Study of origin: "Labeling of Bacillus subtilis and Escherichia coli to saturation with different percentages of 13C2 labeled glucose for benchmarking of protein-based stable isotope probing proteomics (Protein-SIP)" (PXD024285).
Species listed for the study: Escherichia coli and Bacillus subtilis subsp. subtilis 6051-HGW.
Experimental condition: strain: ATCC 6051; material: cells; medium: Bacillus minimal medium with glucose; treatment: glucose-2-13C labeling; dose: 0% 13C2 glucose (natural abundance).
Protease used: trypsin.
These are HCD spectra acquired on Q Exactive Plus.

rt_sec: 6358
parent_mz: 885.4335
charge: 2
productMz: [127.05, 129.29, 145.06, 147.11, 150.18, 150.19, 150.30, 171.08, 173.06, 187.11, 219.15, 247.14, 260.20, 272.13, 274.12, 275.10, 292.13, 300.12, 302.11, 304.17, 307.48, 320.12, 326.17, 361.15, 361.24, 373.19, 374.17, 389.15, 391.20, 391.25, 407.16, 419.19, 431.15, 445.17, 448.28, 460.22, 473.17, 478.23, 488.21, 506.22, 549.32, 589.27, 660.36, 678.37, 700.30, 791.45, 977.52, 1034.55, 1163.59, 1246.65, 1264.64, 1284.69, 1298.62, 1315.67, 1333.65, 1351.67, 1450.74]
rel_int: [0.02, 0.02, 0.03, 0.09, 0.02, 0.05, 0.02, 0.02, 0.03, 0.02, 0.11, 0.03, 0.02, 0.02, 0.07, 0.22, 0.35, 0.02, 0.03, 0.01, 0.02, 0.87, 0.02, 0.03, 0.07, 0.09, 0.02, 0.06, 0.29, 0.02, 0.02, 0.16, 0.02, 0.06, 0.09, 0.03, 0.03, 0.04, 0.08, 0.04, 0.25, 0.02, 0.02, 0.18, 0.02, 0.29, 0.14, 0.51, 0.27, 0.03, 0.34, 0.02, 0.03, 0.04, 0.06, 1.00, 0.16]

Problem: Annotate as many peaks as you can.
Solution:
y1 +K: 147.11
y2 +L: 260.20
y3 +T: 361.24
y4 +S: 448.28
y5 +T: 549.32
y6 +E: 678.37
y7 +L: 791.45
y8 +W: 977.52
y9 +G: 1034.55
y10 +E: 1163.59
y11 +T: 1264.64
y12 +S: 1351.67
y13 +V: 1450.74
b2 +N(deam)G: 173.06
b3 +F: 320.12
b4 +V: 419.19
b5 +S: 506.22
y6-H2O: 660.36
y12-H2O: 1333.65
b3-H2O: 302.11
b5-H2O: 488.21
b6-H2O: 589.27
a2: 145.06
a3: 292.13
a4: 391.20
a5: 478.23
int. VS: 187.11
int. FV-CO: 219.15
int. FV: 247.14

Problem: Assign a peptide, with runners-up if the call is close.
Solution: N(deam)GFVSTEGWLETSTLK 0.98

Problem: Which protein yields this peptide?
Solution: 1-(5-phosphoribosyl)-5-[(5-phosphoribosylamino)methylideneamino] imidazole-4-carboxamide isomerase (hisA, O35006, Bacillus subtilis), residues 135 to 150.

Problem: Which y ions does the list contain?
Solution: y1, y2, y3, y4, y5, y6, y7, y8, y9, y10, y11, y12 and y13.